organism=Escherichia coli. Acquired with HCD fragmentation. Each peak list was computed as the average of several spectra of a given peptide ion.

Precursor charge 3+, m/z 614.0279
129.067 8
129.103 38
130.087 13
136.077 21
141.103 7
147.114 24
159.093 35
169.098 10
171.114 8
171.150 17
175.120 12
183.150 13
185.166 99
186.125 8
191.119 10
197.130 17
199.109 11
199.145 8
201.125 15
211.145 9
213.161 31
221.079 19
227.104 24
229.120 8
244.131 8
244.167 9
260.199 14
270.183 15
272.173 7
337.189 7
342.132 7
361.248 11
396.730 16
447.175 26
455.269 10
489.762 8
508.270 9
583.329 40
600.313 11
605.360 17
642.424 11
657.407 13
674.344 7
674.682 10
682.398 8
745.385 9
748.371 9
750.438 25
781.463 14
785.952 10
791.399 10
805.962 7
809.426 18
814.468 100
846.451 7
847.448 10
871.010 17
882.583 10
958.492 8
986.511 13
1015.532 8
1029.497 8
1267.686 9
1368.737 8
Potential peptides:
#1 VLGAWSDLTRVPLATLK (confidence 99%)
Modifications: none; Bond coverage: 8 of 16
What each peak is: 129.067: int GA, 129.103: y1-H2O, 130.087: y1-NH3, 147.114: y1, 159.093: immonium W, 171.114: int LG, 183.150: int PL-CO, 185.166: a2, 197.130: int VP, 201.125: int DL-CO, 211.145: int PL, 213.161: b2, 229.120: int DL, 260.199: y2, 270.183: b3, 361.248: y3, 642.424: y6, 750.438: y13++, 785.952: y14++, 805.962: y15-NH3++, 814.468: y15++, 871.010: y16++